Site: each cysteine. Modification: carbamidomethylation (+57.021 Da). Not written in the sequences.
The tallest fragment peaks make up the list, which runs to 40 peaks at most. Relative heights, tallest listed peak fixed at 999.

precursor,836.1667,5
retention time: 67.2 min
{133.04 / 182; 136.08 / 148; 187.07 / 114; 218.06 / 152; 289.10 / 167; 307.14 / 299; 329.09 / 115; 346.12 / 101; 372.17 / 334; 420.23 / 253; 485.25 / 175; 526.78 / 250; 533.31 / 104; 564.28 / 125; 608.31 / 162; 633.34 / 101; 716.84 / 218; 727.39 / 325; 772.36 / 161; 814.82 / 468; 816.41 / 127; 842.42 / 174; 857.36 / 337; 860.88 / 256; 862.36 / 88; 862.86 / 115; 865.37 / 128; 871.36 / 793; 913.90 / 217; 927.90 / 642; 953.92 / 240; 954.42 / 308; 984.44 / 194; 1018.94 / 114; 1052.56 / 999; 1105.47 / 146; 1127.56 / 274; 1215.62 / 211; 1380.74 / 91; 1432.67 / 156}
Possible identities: {"SFHIGCYKCEECGLLLSSEGECQGCYPLDGHILCK": "99%"}
Elemental formula: C176H270N48O58S6; Calculated mass: 4175.7978 Da; Precursor error: -0.2 ppm; Bonds covered: 17 of 34; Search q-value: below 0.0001; Order not shown by the fragments: S1-H3, G5-Y7, K8-G13, S17-E19, G20-E21, C22-Q23, G24-C25, P27-L28, G30-H31, C34-K35
Annotated peaks: 133.04 [Imm-C(cam)], 136.08 [Imm-Y], 187.07 [int EG], 218.06 [int GC], 289.10 [int CQ], 307.14 [y_2], 346.12 [int CQG], 372.17 [b_3], 420.23 [y_3], 485.25 [b_4], 526.78 [y_9^2], 533.31 [y_4], 608.31 [y_10^2], 633.34 [int PLDGHI], 716.84 [y_12^2], 727.39 [y_6], 772.36 [y_13-NH3^2], 814.82 [b_13^2], 842.42 [y_7], 860.88 [y_14^2], 862.36 [b_14-H2O^2], 862.86 [b_14-H2O^2 isotope], 865.37 [b_7], 871.36 [b_14^2], 927.90 [b_15^2], 953.92 [y_16^2], 954.42 [y_16^2 isotope], 984.44 [b_16^2], 1052.56 [y_9], 1105.47 [y_19^2], 1215.62 [y_10], 1432.67 [y_12]

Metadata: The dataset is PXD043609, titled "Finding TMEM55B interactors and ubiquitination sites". This one is from Homo sapiens. The sample: strain: U2OS; material: cells; genotype: overexpression of TMEM55B-GFP; extract: GFP immunoprecipitation, gel bands. The peptides come from proteins digested with trypsin. Mass spectrometer Orbitrap Fusion Lumos, fragmentation HCD.